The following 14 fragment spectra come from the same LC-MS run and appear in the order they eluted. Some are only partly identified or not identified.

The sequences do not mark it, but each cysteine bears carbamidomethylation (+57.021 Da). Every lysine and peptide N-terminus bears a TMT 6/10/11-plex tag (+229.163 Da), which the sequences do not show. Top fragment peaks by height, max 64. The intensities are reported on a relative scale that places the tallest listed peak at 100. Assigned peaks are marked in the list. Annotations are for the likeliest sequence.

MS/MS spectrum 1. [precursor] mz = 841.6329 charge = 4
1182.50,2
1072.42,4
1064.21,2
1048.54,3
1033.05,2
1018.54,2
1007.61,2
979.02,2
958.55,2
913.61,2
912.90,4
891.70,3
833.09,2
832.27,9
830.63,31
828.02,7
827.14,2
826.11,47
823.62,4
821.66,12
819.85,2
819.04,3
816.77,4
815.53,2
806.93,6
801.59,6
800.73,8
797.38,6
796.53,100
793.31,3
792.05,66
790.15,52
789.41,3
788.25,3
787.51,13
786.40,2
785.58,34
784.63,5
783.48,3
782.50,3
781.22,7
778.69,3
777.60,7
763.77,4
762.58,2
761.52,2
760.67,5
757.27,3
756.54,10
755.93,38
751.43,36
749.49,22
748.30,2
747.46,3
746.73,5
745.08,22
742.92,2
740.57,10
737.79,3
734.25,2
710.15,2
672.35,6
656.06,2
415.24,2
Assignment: no peptide assigned

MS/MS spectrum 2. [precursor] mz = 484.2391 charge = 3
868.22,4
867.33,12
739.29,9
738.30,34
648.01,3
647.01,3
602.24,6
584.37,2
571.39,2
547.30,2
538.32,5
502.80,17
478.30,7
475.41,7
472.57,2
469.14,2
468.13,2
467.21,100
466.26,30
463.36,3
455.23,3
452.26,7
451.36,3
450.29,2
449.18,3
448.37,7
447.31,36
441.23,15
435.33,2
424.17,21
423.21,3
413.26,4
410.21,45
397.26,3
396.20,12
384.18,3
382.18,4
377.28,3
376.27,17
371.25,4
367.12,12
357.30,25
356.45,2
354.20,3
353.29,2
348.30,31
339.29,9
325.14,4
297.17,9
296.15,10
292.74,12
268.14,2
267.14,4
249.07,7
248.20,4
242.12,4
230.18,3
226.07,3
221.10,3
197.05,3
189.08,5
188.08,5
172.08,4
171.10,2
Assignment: unidentified

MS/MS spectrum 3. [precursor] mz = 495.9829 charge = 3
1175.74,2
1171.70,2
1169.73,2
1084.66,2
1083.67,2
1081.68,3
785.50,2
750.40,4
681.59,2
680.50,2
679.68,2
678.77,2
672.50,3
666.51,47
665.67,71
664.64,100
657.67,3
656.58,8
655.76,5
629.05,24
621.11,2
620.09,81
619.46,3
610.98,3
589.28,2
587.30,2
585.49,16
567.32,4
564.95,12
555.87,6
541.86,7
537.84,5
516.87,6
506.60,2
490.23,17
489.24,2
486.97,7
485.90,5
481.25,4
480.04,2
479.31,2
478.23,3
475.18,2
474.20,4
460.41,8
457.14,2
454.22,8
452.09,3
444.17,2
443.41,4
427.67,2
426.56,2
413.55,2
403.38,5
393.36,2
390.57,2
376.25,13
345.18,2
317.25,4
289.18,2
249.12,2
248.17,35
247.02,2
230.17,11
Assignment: unknown

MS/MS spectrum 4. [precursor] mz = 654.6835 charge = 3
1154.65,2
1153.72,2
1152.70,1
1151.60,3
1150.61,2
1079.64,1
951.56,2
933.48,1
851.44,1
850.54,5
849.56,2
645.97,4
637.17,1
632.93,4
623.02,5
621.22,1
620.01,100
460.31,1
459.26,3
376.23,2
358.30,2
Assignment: unknown

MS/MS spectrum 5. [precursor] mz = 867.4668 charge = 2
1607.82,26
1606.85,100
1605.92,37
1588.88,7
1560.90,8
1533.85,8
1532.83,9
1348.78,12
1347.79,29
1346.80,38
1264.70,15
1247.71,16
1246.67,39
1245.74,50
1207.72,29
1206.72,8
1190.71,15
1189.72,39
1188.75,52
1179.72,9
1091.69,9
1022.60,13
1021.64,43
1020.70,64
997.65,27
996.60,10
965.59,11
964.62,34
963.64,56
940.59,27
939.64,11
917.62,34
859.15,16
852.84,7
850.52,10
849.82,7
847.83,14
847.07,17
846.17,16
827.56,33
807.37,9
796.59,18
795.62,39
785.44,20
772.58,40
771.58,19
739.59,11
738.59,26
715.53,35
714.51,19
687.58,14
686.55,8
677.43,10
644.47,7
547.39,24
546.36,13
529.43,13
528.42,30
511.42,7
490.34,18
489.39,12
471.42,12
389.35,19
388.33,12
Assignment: none found

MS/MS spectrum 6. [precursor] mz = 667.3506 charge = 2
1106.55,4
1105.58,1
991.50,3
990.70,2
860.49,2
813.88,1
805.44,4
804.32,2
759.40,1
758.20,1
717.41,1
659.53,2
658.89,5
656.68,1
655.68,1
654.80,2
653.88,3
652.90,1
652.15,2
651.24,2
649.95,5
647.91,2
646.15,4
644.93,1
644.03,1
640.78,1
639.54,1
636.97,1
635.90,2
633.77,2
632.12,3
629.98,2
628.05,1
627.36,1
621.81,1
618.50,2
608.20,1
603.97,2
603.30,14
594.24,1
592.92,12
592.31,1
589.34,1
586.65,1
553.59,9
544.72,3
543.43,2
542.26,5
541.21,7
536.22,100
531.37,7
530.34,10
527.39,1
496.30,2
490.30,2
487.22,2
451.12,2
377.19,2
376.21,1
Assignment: not identified

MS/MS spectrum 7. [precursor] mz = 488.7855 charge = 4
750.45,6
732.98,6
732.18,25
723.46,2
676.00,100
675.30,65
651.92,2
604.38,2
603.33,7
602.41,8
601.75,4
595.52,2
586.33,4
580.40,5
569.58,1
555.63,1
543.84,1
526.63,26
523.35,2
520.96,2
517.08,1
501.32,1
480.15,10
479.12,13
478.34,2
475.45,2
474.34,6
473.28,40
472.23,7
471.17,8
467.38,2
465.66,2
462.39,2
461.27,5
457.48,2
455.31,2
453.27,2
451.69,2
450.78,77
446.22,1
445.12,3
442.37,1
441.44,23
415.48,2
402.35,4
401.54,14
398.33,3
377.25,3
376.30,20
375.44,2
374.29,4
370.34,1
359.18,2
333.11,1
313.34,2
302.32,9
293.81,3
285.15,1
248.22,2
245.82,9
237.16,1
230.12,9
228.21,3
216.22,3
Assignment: not identified

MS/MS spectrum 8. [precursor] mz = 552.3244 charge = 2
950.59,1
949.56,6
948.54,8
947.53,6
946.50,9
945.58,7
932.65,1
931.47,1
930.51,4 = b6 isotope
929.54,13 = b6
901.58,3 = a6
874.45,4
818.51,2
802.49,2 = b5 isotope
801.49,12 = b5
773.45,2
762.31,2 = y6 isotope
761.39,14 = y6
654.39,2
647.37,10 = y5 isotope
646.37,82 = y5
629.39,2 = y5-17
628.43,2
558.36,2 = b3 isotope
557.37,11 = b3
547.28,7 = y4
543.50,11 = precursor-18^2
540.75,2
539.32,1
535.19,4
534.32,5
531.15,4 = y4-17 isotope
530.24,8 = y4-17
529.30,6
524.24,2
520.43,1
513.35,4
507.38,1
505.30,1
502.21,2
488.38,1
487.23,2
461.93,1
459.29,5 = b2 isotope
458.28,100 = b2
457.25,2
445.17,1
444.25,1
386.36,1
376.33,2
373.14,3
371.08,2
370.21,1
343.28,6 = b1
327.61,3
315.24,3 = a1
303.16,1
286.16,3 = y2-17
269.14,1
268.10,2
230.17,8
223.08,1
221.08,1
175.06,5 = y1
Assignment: LDVPFQR
Match probability: 85%
Close rivals: -

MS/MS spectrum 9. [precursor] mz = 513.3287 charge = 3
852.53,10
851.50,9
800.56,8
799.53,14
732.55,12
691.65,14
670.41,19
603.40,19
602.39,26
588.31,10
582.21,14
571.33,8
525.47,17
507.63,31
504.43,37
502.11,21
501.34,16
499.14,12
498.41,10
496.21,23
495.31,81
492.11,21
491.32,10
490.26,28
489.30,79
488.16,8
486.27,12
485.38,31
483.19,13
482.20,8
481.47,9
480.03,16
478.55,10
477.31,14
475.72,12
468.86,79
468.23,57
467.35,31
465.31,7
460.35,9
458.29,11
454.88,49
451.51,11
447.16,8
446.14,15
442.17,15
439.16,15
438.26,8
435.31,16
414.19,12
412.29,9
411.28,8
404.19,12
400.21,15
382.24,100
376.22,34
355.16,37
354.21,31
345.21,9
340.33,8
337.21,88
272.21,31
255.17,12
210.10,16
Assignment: no peptide assigned

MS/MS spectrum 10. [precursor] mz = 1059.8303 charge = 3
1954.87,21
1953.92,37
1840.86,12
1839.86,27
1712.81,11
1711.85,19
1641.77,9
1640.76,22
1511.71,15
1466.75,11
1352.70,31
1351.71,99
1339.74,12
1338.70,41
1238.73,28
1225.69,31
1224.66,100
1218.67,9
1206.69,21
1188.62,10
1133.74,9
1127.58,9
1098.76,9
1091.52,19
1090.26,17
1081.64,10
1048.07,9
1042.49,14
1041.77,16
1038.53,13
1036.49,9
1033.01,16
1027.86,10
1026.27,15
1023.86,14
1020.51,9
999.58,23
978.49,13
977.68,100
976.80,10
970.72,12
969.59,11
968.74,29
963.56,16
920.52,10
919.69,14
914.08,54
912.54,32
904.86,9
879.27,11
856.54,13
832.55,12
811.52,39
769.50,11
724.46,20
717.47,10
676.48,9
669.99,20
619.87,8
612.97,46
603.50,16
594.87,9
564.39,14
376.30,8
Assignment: no reliable match

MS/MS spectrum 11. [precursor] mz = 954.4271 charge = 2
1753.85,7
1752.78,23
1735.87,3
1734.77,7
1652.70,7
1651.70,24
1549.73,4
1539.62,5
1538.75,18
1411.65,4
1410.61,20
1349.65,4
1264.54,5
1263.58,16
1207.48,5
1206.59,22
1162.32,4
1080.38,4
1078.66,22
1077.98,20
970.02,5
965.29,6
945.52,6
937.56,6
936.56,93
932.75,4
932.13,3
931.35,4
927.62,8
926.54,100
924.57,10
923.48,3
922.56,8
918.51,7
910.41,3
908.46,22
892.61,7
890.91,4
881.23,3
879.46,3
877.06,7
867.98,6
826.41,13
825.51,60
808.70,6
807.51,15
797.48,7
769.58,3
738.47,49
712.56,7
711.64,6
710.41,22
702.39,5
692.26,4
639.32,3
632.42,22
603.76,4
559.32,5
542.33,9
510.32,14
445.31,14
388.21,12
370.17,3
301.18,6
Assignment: no reliable match

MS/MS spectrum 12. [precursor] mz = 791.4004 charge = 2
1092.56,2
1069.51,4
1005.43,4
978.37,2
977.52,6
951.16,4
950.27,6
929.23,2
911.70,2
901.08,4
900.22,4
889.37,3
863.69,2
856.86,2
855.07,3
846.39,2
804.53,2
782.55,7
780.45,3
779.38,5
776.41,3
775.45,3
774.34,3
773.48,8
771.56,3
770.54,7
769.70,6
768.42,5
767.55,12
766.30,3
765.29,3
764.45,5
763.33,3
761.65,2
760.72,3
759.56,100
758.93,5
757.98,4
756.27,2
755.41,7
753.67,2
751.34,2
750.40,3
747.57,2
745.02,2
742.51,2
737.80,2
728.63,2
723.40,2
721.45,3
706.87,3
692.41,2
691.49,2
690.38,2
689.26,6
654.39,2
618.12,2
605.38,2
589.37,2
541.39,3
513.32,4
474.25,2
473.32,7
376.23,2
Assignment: unidentified

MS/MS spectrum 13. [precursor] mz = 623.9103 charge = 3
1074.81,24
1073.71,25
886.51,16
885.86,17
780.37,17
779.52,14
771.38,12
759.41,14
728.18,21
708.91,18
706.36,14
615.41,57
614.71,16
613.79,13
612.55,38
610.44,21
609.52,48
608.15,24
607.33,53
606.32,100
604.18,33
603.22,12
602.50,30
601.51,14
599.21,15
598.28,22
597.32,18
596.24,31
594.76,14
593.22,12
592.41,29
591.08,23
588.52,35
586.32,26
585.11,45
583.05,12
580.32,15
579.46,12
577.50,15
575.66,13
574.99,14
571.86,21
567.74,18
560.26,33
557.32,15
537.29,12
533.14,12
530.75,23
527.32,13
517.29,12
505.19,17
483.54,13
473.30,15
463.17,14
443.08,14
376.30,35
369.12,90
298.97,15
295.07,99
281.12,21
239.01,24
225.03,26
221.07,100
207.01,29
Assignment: unknown

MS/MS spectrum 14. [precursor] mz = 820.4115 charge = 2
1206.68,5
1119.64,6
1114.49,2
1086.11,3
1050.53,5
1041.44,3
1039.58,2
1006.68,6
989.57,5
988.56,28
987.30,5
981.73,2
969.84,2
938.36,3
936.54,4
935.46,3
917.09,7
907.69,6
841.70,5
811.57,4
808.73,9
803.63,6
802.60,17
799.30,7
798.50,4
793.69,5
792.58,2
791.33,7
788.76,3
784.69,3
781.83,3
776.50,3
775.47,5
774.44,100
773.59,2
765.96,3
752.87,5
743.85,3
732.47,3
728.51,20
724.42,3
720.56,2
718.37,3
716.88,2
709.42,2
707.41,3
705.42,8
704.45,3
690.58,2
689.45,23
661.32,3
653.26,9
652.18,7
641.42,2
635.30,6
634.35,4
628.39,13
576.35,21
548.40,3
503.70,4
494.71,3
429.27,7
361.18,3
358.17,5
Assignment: not identified

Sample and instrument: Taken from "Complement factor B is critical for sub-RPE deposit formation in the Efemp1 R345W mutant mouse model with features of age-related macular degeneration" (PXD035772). Organism: Mus musculus. The sample was digested using trypsin. Tandem mass spectra were obtained on Orbitrap Fusion Lumos by means of CID fragmentation. Fragment masses are of low resolution, good to about 0.5 m/z.